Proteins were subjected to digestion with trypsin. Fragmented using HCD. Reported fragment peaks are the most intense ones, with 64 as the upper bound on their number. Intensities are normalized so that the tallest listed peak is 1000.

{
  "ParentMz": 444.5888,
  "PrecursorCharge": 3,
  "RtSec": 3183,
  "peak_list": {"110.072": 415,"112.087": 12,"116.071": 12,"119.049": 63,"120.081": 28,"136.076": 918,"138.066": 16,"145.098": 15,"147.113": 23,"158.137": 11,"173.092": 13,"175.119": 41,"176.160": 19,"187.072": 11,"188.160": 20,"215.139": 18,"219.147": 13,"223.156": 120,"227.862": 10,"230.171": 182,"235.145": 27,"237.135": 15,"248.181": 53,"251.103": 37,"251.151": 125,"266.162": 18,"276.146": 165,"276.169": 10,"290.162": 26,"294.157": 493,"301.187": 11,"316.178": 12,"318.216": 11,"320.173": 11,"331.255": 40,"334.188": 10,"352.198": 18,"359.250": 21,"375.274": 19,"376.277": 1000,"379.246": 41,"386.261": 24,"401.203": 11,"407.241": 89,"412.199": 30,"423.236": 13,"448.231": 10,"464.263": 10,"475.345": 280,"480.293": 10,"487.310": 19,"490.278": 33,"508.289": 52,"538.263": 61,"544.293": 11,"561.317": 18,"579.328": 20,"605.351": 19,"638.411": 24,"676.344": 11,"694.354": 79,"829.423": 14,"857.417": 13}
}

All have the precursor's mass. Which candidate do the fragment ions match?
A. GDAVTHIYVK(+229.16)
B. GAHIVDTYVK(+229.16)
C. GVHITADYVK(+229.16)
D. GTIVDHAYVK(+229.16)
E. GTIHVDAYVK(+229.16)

GVHITADYVK(+229.16), labeled C. Match counts for b and y ions: 5 for A, 5 for B, 9 for C, 5 for D and 6 for E.

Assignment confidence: 99%
Assignments: imm H = 110.072 | imm Y = 136.076 | int TA-CO = 145.098 | int TA = 173.092 | int AD = 187.072 | int IT = 215.139 | int HI-CO = 223.156 | cleaved tag = 230.171 | int VH = 237.135 | int HI = 251.151 | a3 = 266.162 | b3-H2O = 276.146 | b3 = 294.157 | int HIT-H2O = 334.188 | int HIT = 352.198 | y1-NH3 = 359.250 | y1 = 376.277 | a4 = 379.246 | int ITAD = 401.203 | b4 = 407.241 | int HITA = 423.236 | y2 = 475.345 | a5 = 480.293 | b5-H2O = 490.278 | b5 = 508.289 | b6-H2O = 561.317 | b6 = 579.328 | y3 = 638.411 | b7-H2O = 676.344 | b7 = 694.354 | a8 = 829.423 | b8 = 857.417